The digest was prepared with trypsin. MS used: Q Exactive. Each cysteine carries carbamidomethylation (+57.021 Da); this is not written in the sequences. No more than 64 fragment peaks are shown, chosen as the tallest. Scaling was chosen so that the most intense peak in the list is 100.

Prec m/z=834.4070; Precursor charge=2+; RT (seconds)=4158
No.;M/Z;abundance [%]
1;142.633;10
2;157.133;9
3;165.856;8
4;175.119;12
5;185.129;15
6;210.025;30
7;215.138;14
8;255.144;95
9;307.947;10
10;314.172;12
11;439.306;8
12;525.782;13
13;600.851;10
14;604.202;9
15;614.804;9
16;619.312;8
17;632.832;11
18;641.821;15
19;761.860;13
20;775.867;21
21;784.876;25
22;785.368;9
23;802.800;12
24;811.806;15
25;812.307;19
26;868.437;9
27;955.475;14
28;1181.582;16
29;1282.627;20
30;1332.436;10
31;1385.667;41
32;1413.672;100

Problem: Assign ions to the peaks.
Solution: 255.144 (y2) | 185.129 (b2) | 314.172 (b3) | 955.475 (b9) | 1181.582 (b11) | 1282.627 (b12) | 641.821 (b12++) | 1413.672 (b13) | 775.867 (b14++) | 157.133 (a2) | 1385.667 (a13)

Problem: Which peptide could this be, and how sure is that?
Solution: IAEAPRTESPETMHV
Confidence in the match: 99%

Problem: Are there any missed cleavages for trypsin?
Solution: 1, after R6.